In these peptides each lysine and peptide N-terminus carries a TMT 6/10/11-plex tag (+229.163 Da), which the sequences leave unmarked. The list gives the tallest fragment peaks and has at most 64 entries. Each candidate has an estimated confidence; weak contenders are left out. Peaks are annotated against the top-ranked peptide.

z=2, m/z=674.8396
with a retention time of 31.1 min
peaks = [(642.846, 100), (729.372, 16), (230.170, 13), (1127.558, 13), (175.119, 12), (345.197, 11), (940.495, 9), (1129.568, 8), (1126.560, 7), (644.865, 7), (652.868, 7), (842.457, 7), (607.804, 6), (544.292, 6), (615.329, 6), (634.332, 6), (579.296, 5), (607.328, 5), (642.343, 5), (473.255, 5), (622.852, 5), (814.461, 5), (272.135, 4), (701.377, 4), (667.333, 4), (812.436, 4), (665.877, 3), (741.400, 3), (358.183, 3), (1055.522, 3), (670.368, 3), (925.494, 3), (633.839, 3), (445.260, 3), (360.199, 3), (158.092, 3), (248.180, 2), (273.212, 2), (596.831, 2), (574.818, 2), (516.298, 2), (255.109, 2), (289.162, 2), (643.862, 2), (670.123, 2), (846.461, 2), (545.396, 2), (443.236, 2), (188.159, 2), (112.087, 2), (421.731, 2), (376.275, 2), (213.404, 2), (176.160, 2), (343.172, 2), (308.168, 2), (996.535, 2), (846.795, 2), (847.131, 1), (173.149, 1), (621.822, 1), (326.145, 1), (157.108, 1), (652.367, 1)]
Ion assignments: 175.12 [y1 +R], 289.16 [y2 +N], 360.20 [y3 +A], 345.20 [b1 +D], 473.26 [b2 +Q], 544.29 [b3 +A], 615.33 [b4 +A], 729.37 [b5 +N], 842.46 [b6 +L], 157.11 [y1-H2O], 158.09 [y1-NH3], 272.14 [y2-NH3], 343.17 [y3-NH3], 443.24 [y4-CH4SO], 741.40 [y7-CH4SO], 812.44 [y8-CH4SO], 940.50 [y9-CH4SO], 925.49 [b7-CH4SO], 996.54 [b8-CH4SO], 445.26 [a2], 516.30 [a3], 701.38 [a5], 814.46 [a6], 642.85 [parent-CH4SO++], 112.09 [imm R-NH3], 230.17 [tag ion]
Putative IDs:
  DQAANLM[Oxidation]ANR, probability 99%
Mods: oxidation on M7 | Monoisotopic mass: 1347.6768 Da | Share of listed intensity explained: 63% | Cleavages seen: 9 of 9 | Observed mass: 1347.665 Da | Residues whose order the peaks leave open: none

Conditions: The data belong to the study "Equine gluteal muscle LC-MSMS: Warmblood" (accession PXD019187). The biological source of the sample is Equus caballus. Recorded for this sample: strain: Warmblood; material: gluteus medius muscle; mixed groups: myofibrillar myopathy and control horses in one TMT10 set; extract: RIPA buffer protein extract, tryptic peptides. The proteins were cleaved with trypsin. Spectra were acquired on Q Exactive HF.